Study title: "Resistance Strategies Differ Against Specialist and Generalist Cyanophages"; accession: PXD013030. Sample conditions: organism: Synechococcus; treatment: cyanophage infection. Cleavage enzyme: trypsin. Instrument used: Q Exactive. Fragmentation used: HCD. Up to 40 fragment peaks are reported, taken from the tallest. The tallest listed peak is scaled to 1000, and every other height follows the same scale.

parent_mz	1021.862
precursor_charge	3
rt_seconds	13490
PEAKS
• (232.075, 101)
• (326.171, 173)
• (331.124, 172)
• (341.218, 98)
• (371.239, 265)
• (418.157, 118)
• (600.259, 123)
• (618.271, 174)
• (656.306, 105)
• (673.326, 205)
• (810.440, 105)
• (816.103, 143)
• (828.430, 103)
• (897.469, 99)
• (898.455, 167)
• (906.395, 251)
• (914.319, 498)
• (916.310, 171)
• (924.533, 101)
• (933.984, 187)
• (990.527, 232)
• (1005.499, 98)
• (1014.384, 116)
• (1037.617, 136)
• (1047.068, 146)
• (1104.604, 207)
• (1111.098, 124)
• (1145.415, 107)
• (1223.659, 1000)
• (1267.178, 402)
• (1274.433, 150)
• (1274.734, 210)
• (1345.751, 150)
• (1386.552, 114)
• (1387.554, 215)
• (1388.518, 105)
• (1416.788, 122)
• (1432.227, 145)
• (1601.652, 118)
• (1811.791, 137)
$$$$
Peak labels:
y3 +PVR	371.24
y9	1104.60
y12 +AGI	1345.75
y13 +A	1416.79
y17++	933.98
y18++ +L	990.53
y19++ +L	1047.07
y20++ +Q	1111.10
y22++ +PQ	1223.66
y23++ +S	1267.18
y26++ +SDQ	1432.23
b6	618.27
b6-H2O	600.26
int. SDQ	331.12
int. SDQS	418.16
Candidate: SISDQSPQQLLAESYAAGITDEFLKPVR
Conf.: very likely, 90%
Could also be: none close
PTMs: none; Chemical formula: C135H215N35O46; Calculated mass: 3062.5560 Da; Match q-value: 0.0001; Precursor neutral mass: 3062.564 Da; Order not fixed by the main ion series: S1-I2, S3-Q5, P7-Q8, A12-Y15, A17-I19, T20-K25, P26-R28